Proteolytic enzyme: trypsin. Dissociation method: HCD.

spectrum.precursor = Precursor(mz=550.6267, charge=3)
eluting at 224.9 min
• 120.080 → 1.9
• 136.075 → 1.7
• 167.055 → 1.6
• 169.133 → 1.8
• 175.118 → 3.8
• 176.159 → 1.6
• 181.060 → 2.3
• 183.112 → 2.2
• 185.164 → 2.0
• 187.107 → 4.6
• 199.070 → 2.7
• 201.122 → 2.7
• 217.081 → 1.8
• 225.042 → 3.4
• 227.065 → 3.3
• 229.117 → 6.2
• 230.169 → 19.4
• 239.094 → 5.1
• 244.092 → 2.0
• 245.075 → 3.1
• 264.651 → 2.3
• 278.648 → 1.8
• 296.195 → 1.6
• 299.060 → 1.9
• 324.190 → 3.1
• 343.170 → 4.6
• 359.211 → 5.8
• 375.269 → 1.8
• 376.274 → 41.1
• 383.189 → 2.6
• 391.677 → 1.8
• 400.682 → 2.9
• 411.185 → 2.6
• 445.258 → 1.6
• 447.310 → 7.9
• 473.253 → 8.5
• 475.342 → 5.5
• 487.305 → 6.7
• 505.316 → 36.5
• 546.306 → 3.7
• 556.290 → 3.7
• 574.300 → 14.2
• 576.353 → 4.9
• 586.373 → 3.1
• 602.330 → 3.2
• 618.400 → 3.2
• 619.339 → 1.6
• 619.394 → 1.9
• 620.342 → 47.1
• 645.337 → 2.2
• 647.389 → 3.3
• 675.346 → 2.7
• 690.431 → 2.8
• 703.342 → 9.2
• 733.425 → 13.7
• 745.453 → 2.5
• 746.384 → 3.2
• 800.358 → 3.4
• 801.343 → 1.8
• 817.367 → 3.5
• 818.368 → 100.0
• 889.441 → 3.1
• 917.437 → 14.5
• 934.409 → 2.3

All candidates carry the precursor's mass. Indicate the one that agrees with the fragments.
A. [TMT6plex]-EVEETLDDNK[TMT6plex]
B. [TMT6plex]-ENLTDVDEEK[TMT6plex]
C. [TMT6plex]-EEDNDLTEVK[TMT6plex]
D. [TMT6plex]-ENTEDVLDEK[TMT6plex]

Answer: D, [TMT6plex]-ENTEDVLDEK[TMT6plex].

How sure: confident, 99%
Peak identities: 376.274 y1, 505.316 y2, 620.342 y3, 733.425 y4, 359.211 b1, 473.253 b2, 574.300 b3, 703.342 b4, 818.368 b5, 917.437 b6, 487.305 y2-H2O, 602.330 y3-H2O, 556.290 b3-H2O, 800.358 b5-H2O, 801.343 b5-NH3, 445.258 a2, 546.306 a3, 675.346 a4, 889.441 a6, 201.122 int. LD-CO, 217.081 int. ED-CO, 227.065 int. ED-H2O, 229.117 int. LD, 245.075 int. ED, 230.169 tag ion